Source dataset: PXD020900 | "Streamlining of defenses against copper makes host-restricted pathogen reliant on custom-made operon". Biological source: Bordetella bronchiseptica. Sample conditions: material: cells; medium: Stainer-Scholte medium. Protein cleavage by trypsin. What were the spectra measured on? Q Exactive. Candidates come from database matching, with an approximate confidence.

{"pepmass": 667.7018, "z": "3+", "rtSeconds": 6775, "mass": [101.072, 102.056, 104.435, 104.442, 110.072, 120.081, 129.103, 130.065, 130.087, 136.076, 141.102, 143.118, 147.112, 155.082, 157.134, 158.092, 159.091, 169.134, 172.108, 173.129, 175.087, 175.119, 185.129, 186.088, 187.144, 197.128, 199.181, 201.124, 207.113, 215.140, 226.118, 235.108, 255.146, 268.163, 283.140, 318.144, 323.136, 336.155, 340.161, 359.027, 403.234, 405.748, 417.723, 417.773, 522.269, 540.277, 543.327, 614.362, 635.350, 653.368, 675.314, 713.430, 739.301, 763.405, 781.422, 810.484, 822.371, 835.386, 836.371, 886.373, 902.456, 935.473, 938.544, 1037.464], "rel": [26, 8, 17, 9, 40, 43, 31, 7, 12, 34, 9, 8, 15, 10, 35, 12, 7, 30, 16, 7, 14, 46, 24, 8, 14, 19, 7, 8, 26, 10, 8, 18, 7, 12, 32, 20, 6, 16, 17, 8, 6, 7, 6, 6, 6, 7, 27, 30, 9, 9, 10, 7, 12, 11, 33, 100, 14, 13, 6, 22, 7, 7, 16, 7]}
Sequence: ISHTTLQPGQGAPVAPSAIR
Confidence: secure, 99%
PTMs: none
Calculated mass: 2000.0803 Da
Intensity explained: 44%
Cleavages seen: 10 of 19
Protein: Oxidoreductase, FAD/FMN dependent (L490_1540, A0ABR4R986)
Residues the ladder does not order: I1-S2, H3-T5, P8-Q10, G11-A12, P16-I19
Fragment matches: 101.072 [immonium Q] | 110.072 [immonium H] | 158.092 [y1-NH3] | 173.129 [a2] | 175.119 [y1] | 201.124 [b2] | 226.118 [internal-GAP] | 268.163 [internal-APV] | 283.140 [internal-QPG] | 340.161 [internal-HTT] | 405.748 [y8^2] | 522.269 [b5-H2O] | 540.277 [b5] | 543.327 [y5] | 614.362 [y6] | 635.350 [b6-H2O] | 653.368 [b6] | 713.430 [y7] | 763.405 [b7-H2O] | 781.422 [b7] | 810.484 [y8] | 938.544 [y10]